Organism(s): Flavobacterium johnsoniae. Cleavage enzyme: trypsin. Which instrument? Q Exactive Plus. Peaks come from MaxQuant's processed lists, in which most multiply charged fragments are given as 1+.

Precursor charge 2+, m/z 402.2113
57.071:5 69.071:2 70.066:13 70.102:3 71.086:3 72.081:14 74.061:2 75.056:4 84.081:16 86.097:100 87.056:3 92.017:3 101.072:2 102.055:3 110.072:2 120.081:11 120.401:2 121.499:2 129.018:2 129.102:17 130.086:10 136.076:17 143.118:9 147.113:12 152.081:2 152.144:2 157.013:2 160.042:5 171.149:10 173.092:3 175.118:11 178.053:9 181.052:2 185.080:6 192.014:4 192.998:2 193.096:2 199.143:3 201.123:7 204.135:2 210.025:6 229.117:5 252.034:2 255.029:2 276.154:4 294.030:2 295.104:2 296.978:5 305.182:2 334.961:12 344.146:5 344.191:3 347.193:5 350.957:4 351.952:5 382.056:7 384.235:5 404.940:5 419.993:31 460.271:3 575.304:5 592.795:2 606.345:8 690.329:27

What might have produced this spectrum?
IDDIAEK (confident, 99%)

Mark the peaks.
84.081 = immonium K-NH3 | 86.097 = immonium L/I | 102.055 = immonium E | 129.102 = y_1-H2O | 130.086 = y_1-NH3 | 147.113 = y_1 | 201.123 = a_2 | 229.117 = b_2 | 276.154 = y_2 | 344.146 = b_3 | 347.193 = y_3 | 460.271 = y_4 | 575.304 = y_5 | 690.329 = y_6

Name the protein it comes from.
DNA mismatch repair protein MutS2 (SAMN05444388_11072, A0A1M5SPA9), residues 592 to 598.